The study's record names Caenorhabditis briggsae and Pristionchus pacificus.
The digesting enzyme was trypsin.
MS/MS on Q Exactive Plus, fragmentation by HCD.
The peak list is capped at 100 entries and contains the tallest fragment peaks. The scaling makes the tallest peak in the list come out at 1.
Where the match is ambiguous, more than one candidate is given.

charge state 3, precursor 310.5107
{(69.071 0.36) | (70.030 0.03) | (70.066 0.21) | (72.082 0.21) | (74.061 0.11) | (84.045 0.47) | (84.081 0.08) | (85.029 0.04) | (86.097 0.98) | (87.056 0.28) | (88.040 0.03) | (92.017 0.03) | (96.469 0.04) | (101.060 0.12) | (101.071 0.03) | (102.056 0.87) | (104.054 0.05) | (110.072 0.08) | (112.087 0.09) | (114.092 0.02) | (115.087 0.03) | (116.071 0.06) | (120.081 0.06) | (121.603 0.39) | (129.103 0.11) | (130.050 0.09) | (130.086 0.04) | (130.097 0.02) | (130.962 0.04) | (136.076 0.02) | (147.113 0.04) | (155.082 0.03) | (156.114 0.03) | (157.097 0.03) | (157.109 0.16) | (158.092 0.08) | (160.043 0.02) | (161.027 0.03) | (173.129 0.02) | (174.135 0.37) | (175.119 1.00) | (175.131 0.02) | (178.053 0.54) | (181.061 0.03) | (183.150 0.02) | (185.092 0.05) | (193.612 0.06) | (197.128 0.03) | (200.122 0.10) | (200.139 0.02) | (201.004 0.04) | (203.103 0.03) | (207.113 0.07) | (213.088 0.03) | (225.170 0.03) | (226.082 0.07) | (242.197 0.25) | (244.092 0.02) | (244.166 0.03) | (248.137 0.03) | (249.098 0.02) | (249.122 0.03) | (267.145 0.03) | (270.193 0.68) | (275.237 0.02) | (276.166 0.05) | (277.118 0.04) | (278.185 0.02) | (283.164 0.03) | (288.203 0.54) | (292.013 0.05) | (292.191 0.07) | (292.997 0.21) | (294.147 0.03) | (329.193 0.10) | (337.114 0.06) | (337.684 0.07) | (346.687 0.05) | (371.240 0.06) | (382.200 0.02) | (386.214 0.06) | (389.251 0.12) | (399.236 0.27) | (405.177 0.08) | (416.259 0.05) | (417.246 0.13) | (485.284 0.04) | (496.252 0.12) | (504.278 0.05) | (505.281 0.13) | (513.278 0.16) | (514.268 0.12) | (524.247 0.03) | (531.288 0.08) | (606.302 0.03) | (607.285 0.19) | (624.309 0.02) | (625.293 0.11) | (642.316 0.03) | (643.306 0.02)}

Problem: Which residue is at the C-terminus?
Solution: Arginine, i.e. R.

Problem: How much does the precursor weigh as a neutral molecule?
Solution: 928.510 Da. Working: subtract the proton mass 1.00728 from the m/z, then multiply by 3.

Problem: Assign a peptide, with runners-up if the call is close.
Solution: RIENELR, 95%

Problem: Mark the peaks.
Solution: 175.119 = y1 +R, 288.203 = y2 +L, 417.246 = y3 +E, 531.288 = y4 +N, 270.193 = b2 +RI, 399.236 = b3 +E, 200.122 = b3++, 513.278 = b4 +N, 642.316 = b5 +E, 157.109 = y1-H2O, 158.092 = y1-NH3, 514.268 = y4-NH3, 643.306 = y5-NH3, 496.252 = b4-NH3, 248.137 = b4-H2O++, 624.309 = b5-H2O, 625.293 = b5-NH3, 242.197 = a2, 371.240 = a3, 485.284 = a4, 84.045 = E-H2O immonium, 86.097 = L/I immonium, 87.056 = N immonium, 102.056 = E immonium, 112.087 = R-NH3 immonium

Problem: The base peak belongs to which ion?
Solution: The peak at m/z 175.119 comes from y1, that is, the last residue (R), charge 1+.